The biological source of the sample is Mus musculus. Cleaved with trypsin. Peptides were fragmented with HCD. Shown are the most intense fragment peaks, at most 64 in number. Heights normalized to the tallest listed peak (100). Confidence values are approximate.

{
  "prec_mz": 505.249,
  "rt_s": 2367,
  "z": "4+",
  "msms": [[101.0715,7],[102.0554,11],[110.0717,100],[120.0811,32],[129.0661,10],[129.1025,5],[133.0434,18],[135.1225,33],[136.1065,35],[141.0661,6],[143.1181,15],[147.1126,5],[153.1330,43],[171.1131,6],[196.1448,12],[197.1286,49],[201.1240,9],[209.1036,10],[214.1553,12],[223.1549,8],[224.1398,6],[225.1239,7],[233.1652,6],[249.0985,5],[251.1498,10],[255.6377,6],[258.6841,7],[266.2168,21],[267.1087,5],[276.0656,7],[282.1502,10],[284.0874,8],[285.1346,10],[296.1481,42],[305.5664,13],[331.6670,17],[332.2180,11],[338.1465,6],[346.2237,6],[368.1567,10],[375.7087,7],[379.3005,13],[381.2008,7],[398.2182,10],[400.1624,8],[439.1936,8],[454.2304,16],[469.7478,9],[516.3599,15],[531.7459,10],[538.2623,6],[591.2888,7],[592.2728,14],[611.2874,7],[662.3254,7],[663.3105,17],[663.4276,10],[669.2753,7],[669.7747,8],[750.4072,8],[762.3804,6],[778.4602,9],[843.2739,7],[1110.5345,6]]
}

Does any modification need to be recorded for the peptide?
Yes, it carries carbamidomethylation on C11 and a heavy SILAC label on K17.

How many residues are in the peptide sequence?
17 residues.

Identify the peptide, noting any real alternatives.
QLTEHAVEGDC[+57.0215]DFHILK[+6.0201], probability 99%

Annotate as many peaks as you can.
a1	101.0715
immonium E	102.0554
immonium H	110.0717
immonium F	120.0811
immonium C(cam)	133.0434
y1-H2O	135.1225
y1-NH3	136.1065
internal-AV-CO	143.1181
y1	153.1330
internal-AV	171.1131
internal-HA	209.1036
a2	214.1553
internal-HI-CO	223.1549
b2-H2O	224.1398
b2-NH3	225.1239
internal-EH-H2O	249.0985
internal-HI	251.1498
y4^2	258.6841
y2	266.2168
internal-EH	267.1087
internal-DC[+57.0215]	276.0656
internal-FH	285.1346
b5-H2O^2	296.1481
b6-H2O^2	331.6670
y5^2	332.2180
internal-EHA	338.1465
internal-TEH	368.1567
y3	379.3005
b7-H2O^2	381.2008
internal-FHI	398.2182
internal-DFH	400.1624
internal-TEHA	439.1936
b4-H2O	454.2304
y7^2	469.7478
y4	516.3599
b10-H2O^2	531.7459
b5-H2O	591.2888
b5-NH3	592.2728
y10-H2O^2	611.2874
b6-H2O	662.3254
b6-NH3	663.3105
y5	663.4276
b12-H2O^2	669.2753
b12-H2O^2 iso1	669.7747
b7-NH3	762.3804
y6	778.4602
y9	1110.5345

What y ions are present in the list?
y1, y2, y3, y4, y5, y6, y7 and y9.

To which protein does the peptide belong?
Alpha-2-HS-glycoprotein (Ahsg, P29699), residues 104 to 120.

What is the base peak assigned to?
The identity of the m/z 110.0717 peak is immonium H: the immonium ion of histidine.

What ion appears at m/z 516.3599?
You are looking at y4 at m/z 516.3599, which corresponds to the last 4 residues (HILK), charge 1+.